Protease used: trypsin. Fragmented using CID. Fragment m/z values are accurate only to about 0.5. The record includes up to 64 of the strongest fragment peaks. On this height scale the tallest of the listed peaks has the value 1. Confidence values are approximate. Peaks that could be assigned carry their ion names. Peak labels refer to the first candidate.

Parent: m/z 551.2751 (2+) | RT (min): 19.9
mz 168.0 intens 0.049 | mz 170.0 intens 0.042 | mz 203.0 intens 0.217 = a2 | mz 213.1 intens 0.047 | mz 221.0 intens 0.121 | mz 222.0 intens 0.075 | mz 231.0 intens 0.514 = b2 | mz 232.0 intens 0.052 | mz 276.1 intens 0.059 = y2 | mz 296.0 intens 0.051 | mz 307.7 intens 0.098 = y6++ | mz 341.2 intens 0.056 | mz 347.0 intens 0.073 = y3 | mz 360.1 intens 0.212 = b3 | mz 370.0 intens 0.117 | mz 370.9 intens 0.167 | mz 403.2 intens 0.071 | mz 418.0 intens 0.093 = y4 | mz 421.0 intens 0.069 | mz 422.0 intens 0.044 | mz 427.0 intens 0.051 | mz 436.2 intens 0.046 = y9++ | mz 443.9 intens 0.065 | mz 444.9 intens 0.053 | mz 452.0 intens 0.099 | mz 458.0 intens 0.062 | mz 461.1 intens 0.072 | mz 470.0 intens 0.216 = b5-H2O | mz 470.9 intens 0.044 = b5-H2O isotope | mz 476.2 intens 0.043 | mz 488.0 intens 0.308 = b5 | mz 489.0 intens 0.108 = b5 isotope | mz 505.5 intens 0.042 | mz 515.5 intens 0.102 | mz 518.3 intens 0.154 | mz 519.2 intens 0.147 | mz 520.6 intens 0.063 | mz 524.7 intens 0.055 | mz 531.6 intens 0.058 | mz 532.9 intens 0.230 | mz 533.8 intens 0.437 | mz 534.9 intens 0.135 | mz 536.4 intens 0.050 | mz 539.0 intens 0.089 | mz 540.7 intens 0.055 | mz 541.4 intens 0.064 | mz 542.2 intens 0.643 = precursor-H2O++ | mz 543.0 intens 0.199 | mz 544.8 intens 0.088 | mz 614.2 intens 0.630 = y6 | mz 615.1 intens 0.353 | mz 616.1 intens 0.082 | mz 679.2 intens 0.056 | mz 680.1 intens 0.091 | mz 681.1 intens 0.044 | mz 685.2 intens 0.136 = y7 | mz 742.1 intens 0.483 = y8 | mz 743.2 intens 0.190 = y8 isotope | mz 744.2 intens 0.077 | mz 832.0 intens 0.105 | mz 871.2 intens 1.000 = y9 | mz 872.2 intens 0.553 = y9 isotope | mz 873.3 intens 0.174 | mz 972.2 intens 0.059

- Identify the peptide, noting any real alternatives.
  TEEGAPVAAEK (secure)

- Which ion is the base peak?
  Ion y9 is the peak at m/z 871.2: the last 9 residues (EGAPVAAEK), charge 1+.

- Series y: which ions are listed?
  y2, y3, y4, y6, y7, y8 and y9.